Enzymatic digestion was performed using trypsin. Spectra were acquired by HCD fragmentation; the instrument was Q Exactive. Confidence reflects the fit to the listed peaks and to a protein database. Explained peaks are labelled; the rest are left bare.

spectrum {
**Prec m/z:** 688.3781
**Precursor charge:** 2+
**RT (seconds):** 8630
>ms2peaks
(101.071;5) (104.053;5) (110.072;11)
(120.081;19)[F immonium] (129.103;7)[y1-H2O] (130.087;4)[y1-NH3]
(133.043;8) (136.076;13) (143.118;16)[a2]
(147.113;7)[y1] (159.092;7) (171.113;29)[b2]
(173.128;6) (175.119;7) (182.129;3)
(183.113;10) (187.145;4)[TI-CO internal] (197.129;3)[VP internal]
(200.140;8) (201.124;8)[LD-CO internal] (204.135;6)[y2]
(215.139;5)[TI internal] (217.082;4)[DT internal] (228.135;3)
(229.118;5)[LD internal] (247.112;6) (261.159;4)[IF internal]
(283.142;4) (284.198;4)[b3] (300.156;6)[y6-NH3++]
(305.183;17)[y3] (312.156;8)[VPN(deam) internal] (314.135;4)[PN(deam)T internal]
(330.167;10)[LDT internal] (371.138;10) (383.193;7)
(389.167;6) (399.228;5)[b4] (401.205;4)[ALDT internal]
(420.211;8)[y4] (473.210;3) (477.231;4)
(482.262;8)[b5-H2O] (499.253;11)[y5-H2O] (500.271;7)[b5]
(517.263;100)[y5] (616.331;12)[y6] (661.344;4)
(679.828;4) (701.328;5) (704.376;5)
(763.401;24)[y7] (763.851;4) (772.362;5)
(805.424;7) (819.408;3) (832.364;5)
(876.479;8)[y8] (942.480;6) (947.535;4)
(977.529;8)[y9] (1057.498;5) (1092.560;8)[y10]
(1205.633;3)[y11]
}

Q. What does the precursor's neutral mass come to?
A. 1374.742 Da, the result of (m/z minus 1.00728) times 2.

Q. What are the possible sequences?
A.
1. VALDTIFVPN(deam)TGK	secure, 99%

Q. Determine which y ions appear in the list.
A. y1, y2, y3, y4, y5, y6, y7, y8, y9, y10 and y11.